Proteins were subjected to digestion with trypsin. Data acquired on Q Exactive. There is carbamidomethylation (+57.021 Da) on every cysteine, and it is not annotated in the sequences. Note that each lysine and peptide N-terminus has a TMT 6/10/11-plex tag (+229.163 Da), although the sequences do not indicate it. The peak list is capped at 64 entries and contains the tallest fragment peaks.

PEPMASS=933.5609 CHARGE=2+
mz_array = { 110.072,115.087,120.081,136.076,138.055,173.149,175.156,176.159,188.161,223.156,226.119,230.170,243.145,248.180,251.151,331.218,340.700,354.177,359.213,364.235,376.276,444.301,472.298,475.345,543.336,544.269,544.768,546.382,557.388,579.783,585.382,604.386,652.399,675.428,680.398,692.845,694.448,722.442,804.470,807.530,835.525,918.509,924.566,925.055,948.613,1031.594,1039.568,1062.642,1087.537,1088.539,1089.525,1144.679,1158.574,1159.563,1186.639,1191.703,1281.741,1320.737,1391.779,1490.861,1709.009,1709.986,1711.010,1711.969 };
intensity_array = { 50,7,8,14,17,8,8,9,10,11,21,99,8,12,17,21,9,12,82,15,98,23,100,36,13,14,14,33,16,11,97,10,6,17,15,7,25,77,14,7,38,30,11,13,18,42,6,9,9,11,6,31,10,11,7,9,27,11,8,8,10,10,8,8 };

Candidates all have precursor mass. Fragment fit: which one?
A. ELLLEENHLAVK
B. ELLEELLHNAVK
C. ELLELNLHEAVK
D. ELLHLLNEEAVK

D
Per candidate, the matched b and y ions number 10 for A, 10 for B, 12 for C and 18 for D.

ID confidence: secure, 99%
Peak labels: 376.276 is y1; 475.345 is y2; 546.382 is y3; 675.428 is y4; 804.470 is y5; 918.509 is y6; 1031.594 is y7; 1144.679 is y8; 1281.741 is y9; 359.213 is b1; 472.298 is b2; 585.382 is b3; 722.442 is b4; 835.525 is b5; 948.613 is b6; 1191.703 is b8; 1320.737 is b9; 1391.779 is b10; 331.218 is a1; 444.301 is a2; 557.388 is a3; 694.448 is a4; 807.530 is a5; 925.055 is p-NH3^2; 223.156 is int(LH-CO); 251.151 is int(LH); 364.235 is int(LLH); 110.072 is H immonium; 230.170 is whole tag